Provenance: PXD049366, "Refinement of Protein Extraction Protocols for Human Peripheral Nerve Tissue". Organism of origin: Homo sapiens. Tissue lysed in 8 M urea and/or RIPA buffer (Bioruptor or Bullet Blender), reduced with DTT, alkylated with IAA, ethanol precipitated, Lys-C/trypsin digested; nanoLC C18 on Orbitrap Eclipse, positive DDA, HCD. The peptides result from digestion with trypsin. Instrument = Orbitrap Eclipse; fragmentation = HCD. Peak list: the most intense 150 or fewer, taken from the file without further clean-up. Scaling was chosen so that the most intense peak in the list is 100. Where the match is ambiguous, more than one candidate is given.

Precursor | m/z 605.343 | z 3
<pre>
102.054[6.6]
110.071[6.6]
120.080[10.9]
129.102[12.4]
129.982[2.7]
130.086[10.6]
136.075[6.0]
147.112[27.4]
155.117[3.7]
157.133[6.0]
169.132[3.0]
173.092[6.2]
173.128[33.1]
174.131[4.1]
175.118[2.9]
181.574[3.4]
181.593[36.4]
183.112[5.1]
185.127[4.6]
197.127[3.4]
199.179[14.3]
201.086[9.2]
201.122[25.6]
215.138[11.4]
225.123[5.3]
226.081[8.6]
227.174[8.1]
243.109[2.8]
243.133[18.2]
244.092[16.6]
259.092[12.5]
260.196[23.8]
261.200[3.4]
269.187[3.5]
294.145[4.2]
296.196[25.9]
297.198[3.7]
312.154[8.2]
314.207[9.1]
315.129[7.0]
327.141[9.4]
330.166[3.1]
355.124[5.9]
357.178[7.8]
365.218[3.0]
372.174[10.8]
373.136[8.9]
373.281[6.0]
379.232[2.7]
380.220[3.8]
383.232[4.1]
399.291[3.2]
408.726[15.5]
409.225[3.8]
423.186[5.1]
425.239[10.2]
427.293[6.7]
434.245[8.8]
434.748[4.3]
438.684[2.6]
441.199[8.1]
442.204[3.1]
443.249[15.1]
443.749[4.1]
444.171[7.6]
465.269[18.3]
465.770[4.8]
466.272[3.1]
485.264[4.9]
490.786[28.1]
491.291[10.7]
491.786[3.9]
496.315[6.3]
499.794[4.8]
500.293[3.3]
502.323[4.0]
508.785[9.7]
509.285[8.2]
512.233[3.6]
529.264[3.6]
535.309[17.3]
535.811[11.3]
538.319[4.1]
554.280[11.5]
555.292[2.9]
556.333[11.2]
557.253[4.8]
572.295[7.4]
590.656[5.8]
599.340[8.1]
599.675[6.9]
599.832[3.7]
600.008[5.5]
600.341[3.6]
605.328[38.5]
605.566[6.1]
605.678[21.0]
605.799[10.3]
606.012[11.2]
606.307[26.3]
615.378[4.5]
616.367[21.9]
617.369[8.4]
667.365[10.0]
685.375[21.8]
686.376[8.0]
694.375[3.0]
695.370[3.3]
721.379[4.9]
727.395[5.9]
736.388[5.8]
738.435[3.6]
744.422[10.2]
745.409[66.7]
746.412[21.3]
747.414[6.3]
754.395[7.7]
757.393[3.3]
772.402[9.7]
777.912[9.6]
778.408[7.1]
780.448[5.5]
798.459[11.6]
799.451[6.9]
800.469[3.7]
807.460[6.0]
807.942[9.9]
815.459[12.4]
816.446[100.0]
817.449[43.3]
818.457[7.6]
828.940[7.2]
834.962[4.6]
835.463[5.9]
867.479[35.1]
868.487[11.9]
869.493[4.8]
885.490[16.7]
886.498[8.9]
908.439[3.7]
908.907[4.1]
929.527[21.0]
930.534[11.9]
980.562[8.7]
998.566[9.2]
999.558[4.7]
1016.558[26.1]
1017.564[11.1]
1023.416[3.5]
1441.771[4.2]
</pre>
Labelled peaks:
- 816.45: y7
- 745.41: y6
- 817.45: y7 isotope
- 867.48: b8-H2O
- 173.13: a2
- 147.11: y1
- 1016.56: y9
- 296.20: b3-H2O
- 201.12: b2
- 260.20: y2
- 616.37: y5
- 685.38: b6
- 746.41: y6 isotope
- 929.53: y8
- 465.27: y8 2+
- 243.13: internal LE
- 885.49: b8
- 244.09: internal EN
- 408.73: y7 2+
- 443.25: internal SLLE
- 199.18: internal LL-CO
- 259.09: internal EE
- 129.10: y1-H2O
- 868.49: b8-H2O isotope
- 930.53: y8 isotope
- 798.46: b7
- 215.14: internal LE-CO
- 556.33: b5
- 1017.56: y9 isotope
- 372.17: internal LEE
- 130.09: y1-NH3
- 667.37: b6-H2O
- 508.79: y9 2+
- 998.57: b9
- 201.09: internal AE
- 314.21: b3
- 373.14: internal ENQ[Deamidated]
- 886.50: b8 isotope
- 980.56: b9-H2O
- 226.08: internal EN-H2O
- 617.37: y5 isotope
- 509.29: y9 2+ isotope
- 312.15: internal ELS-H2O
- 227.17: internal LL
- 599.34: prec-H2O 3+
- 686.38: b6 isotope
- 357.18: internal NQ[Deamidated]L
- 444.17: internal AENQ[Deamidated]
- 818.46: y7 2nd isotope
- 315.13: internal AEN
- 599.68: prec-H2O 3+ isotope
- 427.29: b4
- 102.05: immonium E
- 747.41: y6 2nd isotope
- 173.09: internal AE-CO
- 157.13: internal LA-CO
- 373.28: y3
- 807.46: y14 2+
- 727.40: y6-H2O
- 355.12: internal ENQ[Deamidated]-H2O
- 600.01: prec-H2O 3+ 2nd isotope
- 780.45: b7-H2O
- 225.12: internal LE-H2O
- 183.11: b2-H2O
- 485.26: internal LLEE
- 465.77: y8 2+ isotope
- 869.49: b8-H2O 2nd isotope
- 185.13: internal LA
- 174.13: a2 isotope
- 538.32: b5-H2O
- 502.32: y4
- 409.23: y7 2+ isotope
- 297.20: b3-H2O isotope
- 600.34: prec-H2O 3+ 3rd isotope
- 261.20: y2 isotope
- 330.17: internal ELS
- 466.27: y8 2+ 2nd isotope
- 694.38: y12 2+
Peptide: LSLLEELSLAENQ[Deamidated]LLK - fairly confident; alternatively LSLLEELSLAEN[Deamidated]QLLK - doubtful
Same sequence; the site is what is uncertain.
Theoretical neutral mass: 1813.0084 Da | Intensity explained: 65% | Bonds covered: 14 of 15 | Protein: Mimecan (OGN, P20774) | Protein positions: 166-181 | Taxon: Homo sapiens | Neutral mass: 1813.007 Da